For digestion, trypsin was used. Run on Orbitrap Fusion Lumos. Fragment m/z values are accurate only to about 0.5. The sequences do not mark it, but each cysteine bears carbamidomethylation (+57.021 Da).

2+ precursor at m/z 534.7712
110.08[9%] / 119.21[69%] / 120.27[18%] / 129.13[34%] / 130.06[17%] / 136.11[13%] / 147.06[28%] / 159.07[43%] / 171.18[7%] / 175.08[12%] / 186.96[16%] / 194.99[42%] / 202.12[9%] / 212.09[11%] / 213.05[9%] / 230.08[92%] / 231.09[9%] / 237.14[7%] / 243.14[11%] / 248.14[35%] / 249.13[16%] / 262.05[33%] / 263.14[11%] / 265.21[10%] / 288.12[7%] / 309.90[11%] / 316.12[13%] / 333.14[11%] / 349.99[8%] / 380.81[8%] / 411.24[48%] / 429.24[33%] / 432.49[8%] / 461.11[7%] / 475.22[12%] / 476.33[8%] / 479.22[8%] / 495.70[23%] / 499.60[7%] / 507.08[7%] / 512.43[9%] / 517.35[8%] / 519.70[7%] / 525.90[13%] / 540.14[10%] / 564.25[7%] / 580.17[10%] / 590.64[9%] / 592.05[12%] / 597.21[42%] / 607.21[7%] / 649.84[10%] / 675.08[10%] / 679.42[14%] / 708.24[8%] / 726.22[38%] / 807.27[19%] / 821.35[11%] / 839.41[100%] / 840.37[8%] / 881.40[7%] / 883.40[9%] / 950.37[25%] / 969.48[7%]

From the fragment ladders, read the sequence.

The precursor, m/z 534.7712 with charge state 2+, has neutral mass 1067.528 Da.

y ions in order from the C-terminus, measured from water plus a proton (19.018):
y1 147.06: +128.04 = K/Q
y2 248.14: +101.08 = T
y3 411.24: +163.10 = Y
y4 597.21: +185.97 = W
y5 726.22: +129.01 = E
y6 839.41: +113.19 = L/I
Intact peptide (MH+) less the final y ion: 229.13 = perhaps D + N, or K/Q + T (order unknown)

In the b series, reading runs from the N-terminus and begins at a proton (1.007):
b2 230.08: +229.07 = perhaps D + N, or K/Q + T (order unknown)
b? 821.35: +591.27 = a gap (residues unknown)
Remaining mass between the last b ion and MH+ - H2O: 229.17 = perhaps D + N, or K/Q + T (order unknown)

What the steps support is <229.07>LEWYT(K/Q); they leave the rest open. Mass does not tell L from I, so L stands for either.

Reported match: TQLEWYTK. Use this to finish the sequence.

TQ weighs 229.106, for the gap of 229.07.
The peptide's calculated mass is 1067.529 Da.

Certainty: confident
Assigned peaks: 129.13 is y1-18, 136.11 is Imm-Y, 147.06 is y1, 159.07 is Imm-W, 202.12 is a2, 212.09 is b2-18, 230.08 is b2, 248.14 is y2, 411.24 is y3, 525.90 is parent-18^2+, 597.21 is y4, 726.22 is y5, 821.35 is b6, 839.41 is y6, 840.37 is y6 isotope